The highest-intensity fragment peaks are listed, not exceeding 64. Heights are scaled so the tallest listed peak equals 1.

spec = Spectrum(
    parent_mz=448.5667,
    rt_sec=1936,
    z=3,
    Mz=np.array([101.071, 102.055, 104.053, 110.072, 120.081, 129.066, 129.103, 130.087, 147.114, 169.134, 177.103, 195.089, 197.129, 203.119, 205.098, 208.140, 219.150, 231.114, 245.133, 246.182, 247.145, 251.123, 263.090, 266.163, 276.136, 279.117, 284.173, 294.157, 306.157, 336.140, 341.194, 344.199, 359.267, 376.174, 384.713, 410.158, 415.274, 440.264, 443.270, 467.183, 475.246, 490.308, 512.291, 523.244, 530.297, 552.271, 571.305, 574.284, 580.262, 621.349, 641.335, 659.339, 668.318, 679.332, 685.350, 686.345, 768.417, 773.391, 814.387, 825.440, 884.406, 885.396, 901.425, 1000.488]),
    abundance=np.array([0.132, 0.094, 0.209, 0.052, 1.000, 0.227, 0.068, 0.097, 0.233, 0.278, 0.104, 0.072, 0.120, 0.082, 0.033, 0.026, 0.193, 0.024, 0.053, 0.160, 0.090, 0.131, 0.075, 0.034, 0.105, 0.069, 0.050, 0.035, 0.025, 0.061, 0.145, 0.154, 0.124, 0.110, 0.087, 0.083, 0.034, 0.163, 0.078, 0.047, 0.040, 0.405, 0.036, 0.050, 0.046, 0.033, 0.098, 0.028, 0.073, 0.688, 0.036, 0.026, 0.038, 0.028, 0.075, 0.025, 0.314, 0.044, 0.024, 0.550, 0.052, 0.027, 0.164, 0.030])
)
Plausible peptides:
  PVFVSENMVGHK (0.99)
PTMs: none; Formula: C60H94N16O17S; Error: +5.9 ppm; Matched intensity: 49%; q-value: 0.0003; Protein: Small ribosomal subunit protein uS19 (rpsS, A0A4P6I3I0); Residues: 59-70; Termini: one end was not made by the enzyme
Fragment assignments:
- y1 +K, 147.11
- y2 +H, 284.17
- y3 +G, 341.19
- y4 +V, 440.26
- y5 +M, 571.31
- y6 +N, 685.35
- y7 +E, 814.39
- y8 +S, 901.43
- y9 +V, 1000.49
- y10++ +F, 574.28
- b2 +PV, 197.13
- b3 +F, 344.20
- b4 +V, 443.27
- b5 +S, 530.30
- b6 +E, 659.34
- b7 +N, 773.39
- y1-H2O, 129.10
- y1-NH3, 130.09
- y2-H2O, 266.16
- y6-NH3, 668.32
- y8-NH3, 884.41
- b5-H2O, 512.29
- b6-H2O, 641.34
- a2, 169.13
- a4, 415.27
- int(GH), 195.09
- int(VF-CO), 219.15
- int(VF), 247.15
- int(VGH), 294.16
- E immonium, 102.06
- M immonium, 104.05
- H immonium, 110.07
- F immonium, 120.08

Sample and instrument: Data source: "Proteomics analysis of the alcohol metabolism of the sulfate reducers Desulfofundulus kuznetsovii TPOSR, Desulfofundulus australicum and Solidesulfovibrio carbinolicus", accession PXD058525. Sample conditions: material: cells; genotype: wild type; treatment: electron donor: methanol; dose: 20 mM; medium: sulfate basal medium with cobalt and vitamin B12; time: mid-exponential phase. enzyme=trypsin. Tandem mass spectra were obtained on Orbitrap Exploris 480 by means of HCD fragmentation.